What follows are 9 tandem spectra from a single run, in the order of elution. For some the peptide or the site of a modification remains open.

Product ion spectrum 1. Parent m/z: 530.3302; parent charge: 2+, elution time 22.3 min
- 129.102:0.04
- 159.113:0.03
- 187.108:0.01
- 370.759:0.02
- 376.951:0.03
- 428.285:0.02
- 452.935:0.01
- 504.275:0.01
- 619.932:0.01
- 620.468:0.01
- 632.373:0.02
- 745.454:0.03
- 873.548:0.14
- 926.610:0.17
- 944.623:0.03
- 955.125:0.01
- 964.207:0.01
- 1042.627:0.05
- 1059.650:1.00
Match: SVKIKKNKD
Chance of being right: 0.98
Backbone bonds with an ion: 5 of 8
What each peak is:
- 129.102:0.04 none
- 159.113:0.03 a2
- 187.108:0.01 b2
- 370.759:0.02 none
- 376.951:0.03 none
- 428.285:0.02 b4
- 452.935:0.01 none
- 504.275:0.01 y4
- 619.932:0.01 none
- 620.468:0.01 none
- 632.373:0.02 y5
- 745.454:0.03 y6
- 873.548:0.14 y7
- 926.610:0.17 b8
- 944.623:0.03 none
- 955.125:0.01 none
- 964.207:0.01 none
- 1042.627:0.05 none
- 1059.650:1.00 precursor

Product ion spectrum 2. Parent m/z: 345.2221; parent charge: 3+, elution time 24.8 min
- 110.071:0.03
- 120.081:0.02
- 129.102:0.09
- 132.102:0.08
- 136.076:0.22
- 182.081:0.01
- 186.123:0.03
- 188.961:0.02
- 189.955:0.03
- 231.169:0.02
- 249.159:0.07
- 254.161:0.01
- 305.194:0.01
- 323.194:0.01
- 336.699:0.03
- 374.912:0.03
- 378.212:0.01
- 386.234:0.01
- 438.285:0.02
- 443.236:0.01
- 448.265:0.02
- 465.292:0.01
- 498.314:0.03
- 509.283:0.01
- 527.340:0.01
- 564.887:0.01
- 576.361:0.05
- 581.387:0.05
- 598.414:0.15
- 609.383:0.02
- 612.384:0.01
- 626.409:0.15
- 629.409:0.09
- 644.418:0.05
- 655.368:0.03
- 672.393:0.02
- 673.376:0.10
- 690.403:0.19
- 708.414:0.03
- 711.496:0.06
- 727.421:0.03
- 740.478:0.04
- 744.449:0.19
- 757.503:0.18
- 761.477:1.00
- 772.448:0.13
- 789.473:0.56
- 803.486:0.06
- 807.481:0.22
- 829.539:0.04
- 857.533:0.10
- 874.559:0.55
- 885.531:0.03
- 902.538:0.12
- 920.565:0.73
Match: IYKRKNVL
Chance of being right: 0.95
Backbone bonds with an ion: 5 of 7
What each peak is:
- 110.071:0.03 none
- 120.081:0.02 none
- 129.102:0.09 none
- 132.102:0.08 y1
- 136.076:0.22 Y immonium
- 182.081:0.01 none
- 186.123:0.03 none
- 188.961:0.02 none
- 189.955:0.03 none
- 231.169:0.02 y2
- 249.159:0.07 a2
- 254.161:0.01 none
- 305.194:0.01 none
- 323.194:0.01 none
- 336.699:0.03 none
- 374.912:0.03 none
- 378.212:0.01 none
- 386.234:0.01 none
- 438.285:0.02 none
- 443.236:0.01 none
- 448.265:0.02 internal YKR
- 465.292:0.01 none
- 498.314:0.03 internal RKNV
- 509.283:0.01 none
- 527.340:0.01 internal KRKN
- 564.887:0.01 none
- 576.361:0.05 internal YKRK
- 581.387:0.05 none
- 598.414:0.15 none
- 609.383:0.02 none
- 612.384:0.01 y5-17
- 626.409:0.15 none
- 629.409:0.09 y5
- 644.418:0.05 none
- 655.368:0.03 none
- 672.393:0.02 none
- 673.376:0.10 none
- 690.403:0.19 none
- 708.414:0.03 none
- 711.496:0.06 none
- 727.421:0.03 none
- 740.478:0.04 y6-17
- 744.449:0.19 none
- 757.503:0.18 y6
- 761.477:1.00 none
- 772.448:0.13 none
- 789.473:0.56 none
- 803.486:0.06 b6
- 807.481:0.22 none
- 829.539:0.04 none
- 857.533:0.10 none
- 874.559:0.55 none
- 885.531:0.03 b7-17
- 902.538:0.12 none
- 920.565:0.73 y7

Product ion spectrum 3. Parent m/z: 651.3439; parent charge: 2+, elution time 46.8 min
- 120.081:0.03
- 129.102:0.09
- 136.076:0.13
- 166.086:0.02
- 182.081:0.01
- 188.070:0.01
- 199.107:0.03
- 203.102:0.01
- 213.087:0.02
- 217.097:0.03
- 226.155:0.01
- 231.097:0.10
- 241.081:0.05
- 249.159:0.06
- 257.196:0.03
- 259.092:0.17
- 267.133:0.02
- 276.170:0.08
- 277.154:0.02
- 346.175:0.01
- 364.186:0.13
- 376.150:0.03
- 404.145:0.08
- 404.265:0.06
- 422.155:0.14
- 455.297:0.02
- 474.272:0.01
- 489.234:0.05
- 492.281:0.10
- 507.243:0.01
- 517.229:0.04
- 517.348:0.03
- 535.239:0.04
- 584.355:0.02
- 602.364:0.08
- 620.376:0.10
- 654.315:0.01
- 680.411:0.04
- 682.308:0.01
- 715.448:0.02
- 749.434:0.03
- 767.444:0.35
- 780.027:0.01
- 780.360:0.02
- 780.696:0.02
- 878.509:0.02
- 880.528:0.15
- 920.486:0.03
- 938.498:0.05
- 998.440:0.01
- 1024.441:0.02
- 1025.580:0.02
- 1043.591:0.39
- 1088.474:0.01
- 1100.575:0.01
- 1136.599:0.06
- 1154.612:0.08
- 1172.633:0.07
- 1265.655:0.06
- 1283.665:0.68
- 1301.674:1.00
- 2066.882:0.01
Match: no peptide assigned

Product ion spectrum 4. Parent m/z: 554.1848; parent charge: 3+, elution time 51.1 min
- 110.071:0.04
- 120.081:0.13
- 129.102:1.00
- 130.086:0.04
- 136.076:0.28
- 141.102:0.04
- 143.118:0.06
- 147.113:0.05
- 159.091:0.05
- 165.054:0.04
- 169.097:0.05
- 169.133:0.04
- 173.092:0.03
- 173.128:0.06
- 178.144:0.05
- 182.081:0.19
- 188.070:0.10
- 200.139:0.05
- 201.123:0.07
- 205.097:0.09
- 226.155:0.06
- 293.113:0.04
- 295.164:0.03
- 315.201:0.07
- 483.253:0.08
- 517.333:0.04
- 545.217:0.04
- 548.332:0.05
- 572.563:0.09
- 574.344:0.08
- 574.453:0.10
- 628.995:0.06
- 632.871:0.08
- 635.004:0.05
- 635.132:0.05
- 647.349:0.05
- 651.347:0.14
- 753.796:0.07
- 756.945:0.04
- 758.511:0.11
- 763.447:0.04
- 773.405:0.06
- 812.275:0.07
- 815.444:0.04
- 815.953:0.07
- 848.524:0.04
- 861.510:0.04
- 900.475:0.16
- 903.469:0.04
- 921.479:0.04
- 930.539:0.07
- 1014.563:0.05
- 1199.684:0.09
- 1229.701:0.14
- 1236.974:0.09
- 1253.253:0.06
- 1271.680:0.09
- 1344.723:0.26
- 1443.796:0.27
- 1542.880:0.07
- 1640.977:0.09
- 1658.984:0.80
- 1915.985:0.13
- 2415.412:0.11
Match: no peptide assigned

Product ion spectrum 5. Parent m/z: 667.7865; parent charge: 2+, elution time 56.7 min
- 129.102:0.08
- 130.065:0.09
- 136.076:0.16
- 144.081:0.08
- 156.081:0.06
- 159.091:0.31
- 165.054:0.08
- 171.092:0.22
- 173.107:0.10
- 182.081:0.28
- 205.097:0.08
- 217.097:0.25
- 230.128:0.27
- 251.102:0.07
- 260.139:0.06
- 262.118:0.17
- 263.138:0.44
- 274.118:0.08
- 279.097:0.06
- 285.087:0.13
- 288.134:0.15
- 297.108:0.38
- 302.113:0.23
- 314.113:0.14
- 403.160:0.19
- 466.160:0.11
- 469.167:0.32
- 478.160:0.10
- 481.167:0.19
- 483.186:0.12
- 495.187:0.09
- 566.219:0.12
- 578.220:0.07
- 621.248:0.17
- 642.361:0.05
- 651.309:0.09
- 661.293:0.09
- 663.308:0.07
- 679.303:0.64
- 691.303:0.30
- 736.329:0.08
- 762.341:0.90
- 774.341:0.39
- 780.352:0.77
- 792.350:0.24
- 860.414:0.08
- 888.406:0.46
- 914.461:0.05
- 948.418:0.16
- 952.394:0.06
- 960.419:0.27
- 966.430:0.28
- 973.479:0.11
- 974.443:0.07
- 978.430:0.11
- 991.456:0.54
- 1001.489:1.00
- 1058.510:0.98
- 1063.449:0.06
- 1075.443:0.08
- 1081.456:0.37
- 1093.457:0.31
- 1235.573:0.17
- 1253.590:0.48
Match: no confident match

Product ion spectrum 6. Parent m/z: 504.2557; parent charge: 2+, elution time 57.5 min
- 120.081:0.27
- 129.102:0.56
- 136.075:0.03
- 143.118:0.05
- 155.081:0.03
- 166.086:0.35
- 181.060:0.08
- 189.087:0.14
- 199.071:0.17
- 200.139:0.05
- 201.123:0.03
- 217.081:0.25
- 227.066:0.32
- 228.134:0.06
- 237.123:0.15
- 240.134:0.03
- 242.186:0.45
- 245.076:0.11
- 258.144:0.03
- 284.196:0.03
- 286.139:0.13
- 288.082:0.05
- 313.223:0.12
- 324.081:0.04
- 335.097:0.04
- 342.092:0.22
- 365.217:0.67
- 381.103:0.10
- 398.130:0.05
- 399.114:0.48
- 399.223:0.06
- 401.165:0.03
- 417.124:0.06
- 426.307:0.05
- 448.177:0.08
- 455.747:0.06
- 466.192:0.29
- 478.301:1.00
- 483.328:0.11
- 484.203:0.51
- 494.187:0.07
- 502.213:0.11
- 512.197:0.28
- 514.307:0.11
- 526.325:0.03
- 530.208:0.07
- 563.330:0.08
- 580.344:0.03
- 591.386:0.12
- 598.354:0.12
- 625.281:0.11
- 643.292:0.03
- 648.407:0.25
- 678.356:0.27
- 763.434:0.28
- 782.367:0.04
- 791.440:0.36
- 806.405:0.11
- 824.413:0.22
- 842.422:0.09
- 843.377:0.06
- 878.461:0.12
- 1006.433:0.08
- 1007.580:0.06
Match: unidentified

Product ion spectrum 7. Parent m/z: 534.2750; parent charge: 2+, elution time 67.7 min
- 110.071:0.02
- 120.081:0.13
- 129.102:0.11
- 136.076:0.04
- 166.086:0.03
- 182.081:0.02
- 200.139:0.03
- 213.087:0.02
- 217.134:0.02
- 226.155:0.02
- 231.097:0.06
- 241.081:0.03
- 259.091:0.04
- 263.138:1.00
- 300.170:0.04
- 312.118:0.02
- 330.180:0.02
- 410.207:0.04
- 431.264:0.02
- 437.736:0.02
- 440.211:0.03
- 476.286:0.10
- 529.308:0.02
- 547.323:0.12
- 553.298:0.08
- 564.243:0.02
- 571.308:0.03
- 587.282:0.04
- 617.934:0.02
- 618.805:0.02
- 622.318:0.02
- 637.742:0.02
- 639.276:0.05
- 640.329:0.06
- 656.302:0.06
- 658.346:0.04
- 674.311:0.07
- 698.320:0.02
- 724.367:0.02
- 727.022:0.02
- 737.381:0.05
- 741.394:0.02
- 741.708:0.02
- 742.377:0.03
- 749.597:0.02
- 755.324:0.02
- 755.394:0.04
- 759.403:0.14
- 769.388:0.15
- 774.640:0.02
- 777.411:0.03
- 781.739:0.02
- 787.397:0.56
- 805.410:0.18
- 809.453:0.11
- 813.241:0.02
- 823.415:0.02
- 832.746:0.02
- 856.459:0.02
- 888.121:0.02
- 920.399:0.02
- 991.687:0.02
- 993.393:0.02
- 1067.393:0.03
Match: EEAKLSFPF
Chance of being right: 0.95
Backbone bonds with an ion: 5 of 8
What each peak is:
- 110.071:0.02 none
- 120.081:0.13 F immonium
- 129.102:0.11 none
- 136.076:0.04 none
- 166.086:0.03 y1
- 182.081:0.02 none
- 200.139:0.03 internal AK
- 213.087:0.02 none
- 217.134:0.02 none
- 226.155:0.02 none
- 231.097:0.06 a2
- 241.081:0.03 b2-18
- 259.091:0.04 b2
- 263.138:1.00 y2
- 300.170:0.04 none
- 312.118:0.02 b3-18
- 330.180:0.02 none
- 410.207:0.04 y3
- 431.264:0.02 none
- 437.736:0.02 none
- 440.211:0.03 b4-18
- 476.286:0.10 internal KLSF
- 529.308:0.02 none
- 547.323:0.12 none
- 553.298:0.08 b5-18
- 564.243:0.02 none
- 571.308:0.03 b5
- 587.282:0.04 none
- 617.934:0.02 none
- 618.805:0.02 none
- 622.318:0.02 none
- 637.742:0.02 none
- 639.276:0.05 none
- 640.329:0.06 b6-18
- 656.302:0.06 none
- 658.346:0.04 b6
- 674.311:0.07 none
- 698.320:0.02 none
- 724.367:0.02 none
- 727.022:0.02 none
- 737.381:0.05 none
- 741.394:0.02 none
- 741.708:0.02 none
- 742.377:0.03 none
- 749.597:0.02 none
- 755.324:0.02 none
- 755.394:0.04 none
- 759.403:0.14 none
- 769.388:0.15 none
- 774.640:0.02 none
- 777.411:0.03 a7
- 781.739:0.02 none
- 787.397:0.56 b7-18
- 805.410:0.18 b7
- 809.453:0.11 y7
- 813.241:0.02 none
- 823.415:0.02 none
- 832.746:0.02 none
- 856.459:0.02 none
- 888.121:0.02 none
- 920.399:0.02 none
- 991.687:0.02 none
- 993.393:0.02 none
- 1067.393:0.03 none

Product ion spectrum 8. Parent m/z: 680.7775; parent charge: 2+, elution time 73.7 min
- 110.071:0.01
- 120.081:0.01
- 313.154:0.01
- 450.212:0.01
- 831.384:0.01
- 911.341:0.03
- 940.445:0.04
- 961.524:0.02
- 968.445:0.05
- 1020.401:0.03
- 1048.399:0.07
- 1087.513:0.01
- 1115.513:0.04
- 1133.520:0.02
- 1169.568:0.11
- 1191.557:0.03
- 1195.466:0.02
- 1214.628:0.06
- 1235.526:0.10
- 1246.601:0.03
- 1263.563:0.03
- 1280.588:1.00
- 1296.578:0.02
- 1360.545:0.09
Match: none found

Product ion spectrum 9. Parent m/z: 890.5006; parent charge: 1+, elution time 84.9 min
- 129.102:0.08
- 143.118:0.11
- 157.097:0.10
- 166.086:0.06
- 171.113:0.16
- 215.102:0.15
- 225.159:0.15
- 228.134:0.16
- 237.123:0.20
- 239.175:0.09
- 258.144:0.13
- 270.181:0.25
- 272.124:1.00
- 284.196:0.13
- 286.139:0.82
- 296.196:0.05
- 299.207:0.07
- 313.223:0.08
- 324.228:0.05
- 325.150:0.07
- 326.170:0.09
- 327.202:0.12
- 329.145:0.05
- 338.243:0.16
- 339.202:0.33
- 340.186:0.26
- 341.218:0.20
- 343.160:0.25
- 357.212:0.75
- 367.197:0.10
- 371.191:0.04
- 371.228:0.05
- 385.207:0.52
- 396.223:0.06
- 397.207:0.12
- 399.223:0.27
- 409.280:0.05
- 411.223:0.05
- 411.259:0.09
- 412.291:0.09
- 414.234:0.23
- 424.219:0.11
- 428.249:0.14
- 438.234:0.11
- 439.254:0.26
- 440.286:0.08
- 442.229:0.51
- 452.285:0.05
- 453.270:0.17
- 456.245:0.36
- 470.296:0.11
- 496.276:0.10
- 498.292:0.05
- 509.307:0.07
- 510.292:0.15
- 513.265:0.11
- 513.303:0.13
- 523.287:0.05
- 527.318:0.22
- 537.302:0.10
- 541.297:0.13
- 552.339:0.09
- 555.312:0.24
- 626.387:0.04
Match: VDGLIGVAF
Chance of being right: 0.95
Backbone bonds with an ion: 7 of 8
What each peak is:
- 129.102:0.08 none
- 143.118:0.11 none
- 157.097:0.10 none
- 166.086:0.06 y1
- 171.113:0.16 none
- 215.102:0.15 b2
- 225.159:0.15 none
- 228.134:0.16 internal GVA
- 237.123:0.20 y2
- 239.175:0.09 none
- 258.144:0.13 none
- 270.181:0.25 internal IGV
- 272.124:1.00 b3
- 284.196:0.13 internal GLI
- 286.139:0.82 internal DGL
- 296.196:0.05 none
- 299.207:0.07 none
- 313.223:0.08 none
- 324.228:0.05 none
- 325.150:0.07 none
- 326.170:0.09 none
- 327.202:0.12 none
- 329.145:0.05 none
- 338.243:0.16 none
- 339.202:0.33 none
- 340.186:0.26 none
- 341.218:0.20 internal GLIG
- 343.160:0.25 none
- 357.212:0.75 a4
- 367.197:0.10 b4-18
- 371.191:0.04 none
- 371.228:0.05 none
- 385.207:0.52 b4
- 396.223:0.06 none
- 397.207:0.12 none
- 399.223:0.27 internal DGLI
- 409.280:0.05 none
- 411.223:0.05 none
- 411.259:0.09 none
- 412.291:0.09 none
- 414.234:0.23 none
- 424.219:0.11 none
- 428.249:0.14 none
- 438.234:0.11 none
- 439.254:0.26 none
- 440.286:0.08 none
- 442.229:0.51 none
- 452.285:0.05 none
- 453.270:0.17 none
- 456.245:0.36 none
- 470.296:0.11 a5
- 496.276:0.10 none
- 498.292:0.05 b5
- 509.307:0.07 none
- 510.292:0.15 none
- 513.265:0.11 none
- 513.303:0.13 none
- 523.287:0.05 none
- 527.318:0.22 a6
- 537.302:0.10 b6-18
- 541.297:0.13 none
- 552.339:0.09 none
- 555.312:0.24 b6
- 626.387:0.04 none

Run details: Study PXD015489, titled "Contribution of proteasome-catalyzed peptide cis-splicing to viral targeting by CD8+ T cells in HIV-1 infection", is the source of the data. Sample from Homo sapiens. Sample conditions: strain: C8166; material: T cell line cells; treatment: uninfected; extract: HLA class I-bound peptides (W6/32 immunoprecipitation). Was there a digestion step? No, the peptides were measured without protease treatment. The instrument used was Orbitrap Fusion Lumos.